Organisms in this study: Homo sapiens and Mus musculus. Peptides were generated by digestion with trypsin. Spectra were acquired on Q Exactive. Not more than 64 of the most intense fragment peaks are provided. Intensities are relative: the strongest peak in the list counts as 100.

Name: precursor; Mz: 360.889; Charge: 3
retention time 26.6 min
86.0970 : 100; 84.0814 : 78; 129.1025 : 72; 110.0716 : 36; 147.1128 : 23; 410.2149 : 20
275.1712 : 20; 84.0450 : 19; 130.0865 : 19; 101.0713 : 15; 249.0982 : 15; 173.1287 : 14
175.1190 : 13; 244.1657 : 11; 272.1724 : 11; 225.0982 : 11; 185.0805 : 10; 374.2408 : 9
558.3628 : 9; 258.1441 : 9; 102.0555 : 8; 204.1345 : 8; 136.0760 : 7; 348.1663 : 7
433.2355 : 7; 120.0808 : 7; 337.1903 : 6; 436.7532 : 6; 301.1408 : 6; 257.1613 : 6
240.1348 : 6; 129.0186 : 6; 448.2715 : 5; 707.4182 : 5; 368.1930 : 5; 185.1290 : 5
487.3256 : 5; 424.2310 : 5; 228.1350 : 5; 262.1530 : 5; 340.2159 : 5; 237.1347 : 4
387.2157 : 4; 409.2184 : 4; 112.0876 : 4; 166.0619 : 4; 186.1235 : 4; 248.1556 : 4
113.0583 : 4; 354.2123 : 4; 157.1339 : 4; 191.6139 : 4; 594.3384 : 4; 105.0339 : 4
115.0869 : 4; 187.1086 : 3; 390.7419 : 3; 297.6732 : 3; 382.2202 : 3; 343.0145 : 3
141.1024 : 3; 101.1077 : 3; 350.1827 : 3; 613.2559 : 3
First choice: GKSHLAIVQK (very strong)
Molecular formula: C48H85N15O13; Monoisotopic mass: 1079.6451 Da; Intensity explained: 71%; Precursor neutral mass: 1079.645 Da; Stretches of unproven order: G1-K2, S3-H4
Labelled peaks:
m/z 84.0450: imm. Q-NH3
m/z 84.0814: imm. K-NH3
m/z 86.0970: imm. L/I
m/z 101.0713: imm. Q
m/z 101.1077: imm. K
m/z 110.0716: imm. H
m/z 129.1025: y1-H2O
m/z 130.0865: y1-NH3
m/z 147.1128: y1
m/z 157.1339: internal-LA-CO
m/z 185.1290: internal-LA
m/z 186.1235: b2
m/z 225.0982: internal-SH
m/z 228.1350: internal-VQ
m/z 244.1657: y4++
m/z 257.1613: y2-H2O
m/z 258.1441: y2-NH3
m/z 262.1530: b5++
m/z 275.1712: y2
m/z 297.6732: b6++
m/z 354.2123: b7++
m/z 374.2408: y3
m/z 382.2202: a4
m/z 409.2184: internal-SHLA
m/z 410.2149: b4
m/z 448.2715: y8++
m/z 487.3256: y4
m/z 558.3628: y5
m/z 594.3384: b6
m/z 707.4182: b7